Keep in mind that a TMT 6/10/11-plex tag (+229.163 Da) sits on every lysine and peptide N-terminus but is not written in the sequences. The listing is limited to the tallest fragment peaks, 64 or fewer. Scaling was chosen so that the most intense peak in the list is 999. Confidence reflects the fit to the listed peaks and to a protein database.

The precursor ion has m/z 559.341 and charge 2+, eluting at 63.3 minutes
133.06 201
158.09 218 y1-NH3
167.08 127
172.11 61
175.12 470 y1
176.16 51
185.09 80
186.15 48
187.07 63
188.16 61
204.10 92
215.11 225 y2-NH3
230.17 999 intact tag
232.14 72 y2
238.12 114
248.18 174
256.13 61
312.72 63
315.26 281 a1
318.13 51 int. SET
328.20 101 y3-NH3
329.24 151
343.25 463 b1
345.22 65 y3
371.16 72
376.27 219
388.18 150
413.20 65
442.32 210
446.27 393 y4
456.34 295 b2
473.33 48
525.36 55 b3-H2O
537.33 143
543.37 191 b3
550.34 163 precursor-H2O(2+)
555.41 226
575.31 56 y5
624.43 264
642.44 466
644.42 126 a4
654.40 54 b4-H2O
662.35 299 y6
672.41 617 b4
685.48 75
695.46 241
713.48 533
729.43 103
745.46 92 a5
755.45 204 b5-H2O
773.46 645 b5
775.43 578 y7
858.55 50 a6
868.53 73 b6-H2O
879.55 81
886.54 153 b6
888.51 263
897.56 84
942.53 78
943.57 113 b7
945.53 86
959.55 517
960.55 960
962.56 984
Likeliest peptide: LLSETLGR (0.99)
Mods: only the fixed ones; Formula: C46[13C]4H89N12[15N]O15; Calculated monoisotopic mass: 1116.6706 Da; Matched intensity: 50%; Cleavages seen: 7 of 7; Protein's organism: Drosophila melanogaster; Observed mass: 1116.667 Da; Order not shown by the fragments: none

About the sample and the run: The sample analysed here came from Drosophila melanogaster. The sample: run type: fraction series; strain: w1118; material: thorax (skeletal muscle), male; mixed conditions: age 1 week and 8 weeks; fraction: 1. Digestion protease: trypsin. How were the spectra acquired? On Orbitrap Fusion, using HCD.